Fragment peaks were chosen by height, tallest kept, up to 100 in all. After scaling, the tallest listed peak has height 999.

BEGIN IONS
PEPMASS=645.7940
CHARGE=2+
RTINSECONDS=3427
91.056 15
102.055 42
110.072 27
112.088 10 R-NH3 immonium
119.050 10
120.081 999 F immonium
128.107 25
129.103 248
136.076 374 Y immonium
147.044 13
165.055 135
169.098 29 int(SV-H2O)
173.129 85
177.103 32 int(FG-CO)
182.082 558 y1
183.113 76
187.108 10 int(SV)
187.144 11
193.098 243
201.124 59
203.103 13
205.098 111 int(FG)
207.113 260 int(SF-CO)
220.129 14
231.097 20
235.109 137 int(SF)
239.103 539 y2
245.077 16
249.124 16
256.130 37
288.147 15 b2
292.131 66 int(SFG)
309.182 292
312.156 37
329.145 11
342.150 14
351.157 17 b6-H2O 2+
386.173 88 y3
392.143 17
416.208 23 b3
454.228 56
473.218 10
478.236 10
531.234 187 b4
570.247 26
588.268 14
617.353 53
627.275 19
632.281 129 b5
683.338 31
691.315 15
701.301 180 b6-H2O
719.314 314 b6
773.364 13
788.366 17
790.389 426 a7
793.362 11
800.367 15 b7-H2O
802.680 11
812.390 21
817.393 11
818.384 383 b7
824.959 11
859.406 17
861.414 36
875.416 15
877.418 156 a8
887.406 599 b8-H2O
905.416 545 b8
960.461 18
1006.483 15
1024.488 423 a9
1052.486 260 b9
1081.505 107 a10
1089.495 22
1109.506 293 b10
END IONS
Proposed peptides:
#1 RMQDTSVSFGY [0.99]
Mods: none
Elemental formula: C55H83N15O19S
Theoretical neutral mass: 1289.5710 Da
Explained intensity: 79%
Backbone bonds with an ion: 9 of 10
Organism: Homo sapiens
Residues whose order the peaks leave open: R1-M2

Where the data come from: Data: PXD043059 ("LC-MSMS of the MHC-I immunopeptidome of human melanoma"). The sample under study is from Homo sapiens. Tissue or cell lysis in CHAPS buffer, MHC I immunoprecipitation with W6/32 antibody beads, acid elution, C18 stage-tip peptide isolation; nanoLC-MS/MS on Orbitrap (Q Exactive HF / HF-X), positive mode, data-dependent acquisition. Sample details: extract: MHC class I immunoprecipitated peptides. The experiment did not involve protease digestion of the sample.